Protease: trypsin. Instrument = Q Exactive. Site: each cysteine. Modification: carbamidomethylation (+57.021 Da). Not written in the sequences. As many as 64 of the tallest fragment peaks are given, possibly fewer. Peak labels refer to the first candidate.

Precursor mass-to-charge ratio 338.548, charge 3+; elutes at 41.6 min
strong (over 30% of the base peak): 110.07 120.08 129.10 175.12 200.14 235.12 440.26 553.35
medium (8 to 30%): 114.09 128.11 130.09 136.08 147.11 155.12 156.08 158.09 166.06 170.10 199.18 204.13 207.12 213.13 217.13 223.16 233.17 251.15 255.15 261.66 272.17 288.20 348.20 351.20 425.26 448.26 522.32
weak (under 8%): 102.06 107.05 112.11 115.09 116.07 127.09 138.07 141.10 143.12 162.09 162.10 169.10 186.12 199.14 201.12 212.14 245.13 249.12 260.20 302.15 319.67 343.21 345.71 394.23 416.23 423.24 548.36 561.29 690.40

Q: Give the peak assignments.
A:
  175.12 y1 +R
  272.17 y2 +P
  343.21 y3 +A
  440.26 y4 +P
  553.35 y5 +L
  690.40 y6 +H
  345.71 y6 2+
  394.23 y7 2+ +P
  158.09 y1-NH3
  255.15 y2-NH3
  423.24 y4-NH3
  199.18 a2
  348.20 int. IPH
  110.07 imm. H

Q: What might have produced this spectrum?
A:
  IIPHLPAPR (confidence 0.99)

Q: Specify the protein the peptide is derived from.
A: Neutrophil cytosolic factor 1 (NCF1, A0A9L0QYV6), residues 71 to 79.

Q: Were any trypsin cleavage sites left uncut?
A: None present.

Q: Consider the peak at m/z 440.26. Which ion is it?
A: The peak at m/z 440.26 comes from y4, that is, the last 4 residues (PAPR), charge 1+.